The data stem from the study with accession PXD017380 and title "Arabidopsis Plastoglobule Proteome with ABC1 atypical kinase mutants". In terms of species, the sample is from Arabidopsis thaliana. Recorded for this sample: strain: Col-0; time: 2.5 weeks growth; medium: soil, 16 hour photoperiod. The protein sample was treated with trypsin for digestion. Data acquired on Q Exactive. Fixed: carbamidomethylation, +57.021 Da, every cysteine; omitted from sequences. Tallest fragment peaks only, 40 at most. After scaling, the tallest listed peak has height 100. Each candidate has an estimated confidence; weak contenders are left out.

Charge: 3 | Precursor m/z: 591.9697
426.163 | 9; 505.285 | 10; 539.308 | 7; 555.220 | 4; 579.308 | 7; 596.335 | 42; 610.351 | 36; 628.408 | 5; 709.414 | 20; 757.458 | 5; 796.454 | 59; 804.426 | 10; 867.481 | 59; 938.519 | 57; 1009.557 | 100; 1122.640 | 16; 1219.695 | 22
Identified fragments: 426.163 is b3, 505.285 is y10++, 539.308 is y4, 579.308 is y5-NH3, 596.335 is y5, 610.351 is y12++, 709.414 is y6, 796.454 is y7, 867.481 is y8, 938.519 is y9, 1009.557 is y10, 1122.640 is y11, 1219.695 is y12
Proposed sequence: FDYEPIAAASLGQVHR
Estimated confidence: fairly high
Not ruled out: FDYEPLAAASIGQVHR [very low]
These differ only by I and L, which have the same mass.
Modifications: none; Monoisotopic mass: 1772.8846 Da; Precursor mass error: +1.5 ppm; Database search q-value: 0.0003; Residues the ladder does not order: F1-Y3, Q13-R16